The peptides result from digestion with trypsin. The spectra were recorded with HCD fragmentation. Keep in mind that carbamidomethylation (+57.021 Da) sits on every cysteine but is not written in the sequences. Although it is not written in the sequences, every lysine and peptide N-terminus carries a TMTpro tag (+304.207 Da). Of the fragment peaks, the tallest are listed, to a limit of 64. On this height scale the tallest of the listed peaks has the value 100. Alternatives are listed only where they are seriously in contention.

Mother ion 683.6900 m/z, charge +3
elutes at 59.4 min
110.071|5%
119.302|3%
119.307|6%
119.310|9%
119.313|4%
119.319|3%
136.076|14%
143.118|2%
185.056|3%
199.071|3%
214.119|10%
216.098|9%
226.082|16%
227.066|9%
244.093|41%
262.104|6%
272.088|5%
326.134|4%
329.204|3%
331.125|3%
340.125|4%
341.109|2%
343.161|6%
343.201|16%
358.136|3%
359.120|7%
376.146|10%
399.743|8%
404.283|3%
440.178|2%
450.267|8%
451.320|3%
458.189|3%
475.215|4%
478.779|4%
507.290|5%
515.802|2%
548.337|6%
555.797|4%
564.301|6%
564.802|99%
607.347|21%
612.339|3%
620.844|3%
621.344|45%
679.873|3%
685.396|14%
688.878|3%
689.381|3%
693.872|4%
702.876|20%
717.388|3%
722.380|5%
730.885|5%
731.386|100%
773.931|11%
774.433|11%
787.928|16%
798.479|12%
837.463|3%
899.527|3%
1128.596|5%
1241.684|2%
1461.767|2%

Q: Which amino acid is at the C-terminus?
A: Residue: asparagine (N).

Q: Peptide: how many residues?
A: Residues: 17.

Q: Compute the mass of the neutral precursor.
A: Subtract 1.00728 from the m/z and multiply the result by 3: 2048.048 Da.

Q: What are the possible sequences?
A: VGSHITGGDIYGIVNEN, confident

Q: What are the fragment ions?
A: 110.071 = immonium H, 136.076 = immonium Y, 214.119 = VN internal, 216.098 = TGG internal, 244.093 = y2-H2O, 262.104 = y2, 331.125 = TGGD internal, 343.161 = VNE internal, 343.201 = b4++, 358.136 = y3-H2O, 359.120 = y3-NH3, 376.146 = y3, 399.743 = b5++, 404.283 = b1, 450.267 = b6++, 458.189 = y4-NH3, 475.215 = y4, 478.779 = b7++, 507.290 = b8++, 548.337 = b3, 555.797 = b9-H2O++, 564.802 = b9++, 612.339 = b10-H2O++, 621.344 = b10++, 685.396 = b4, 693.872 = b11-H2O++, 702.876 = b11++, 722.380 = b12-H2O++, 731.386 = b12++, 787.928 = b13++, 798.479 = b5, 837.463 = b14++, 899.527 = b6, 1128.596 = b9, 1241.684 = b10, 1461.767 = b12

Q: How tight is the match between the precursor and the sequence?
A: The m/z should be 683.6906 in theory, so the error is -0.9 ppm.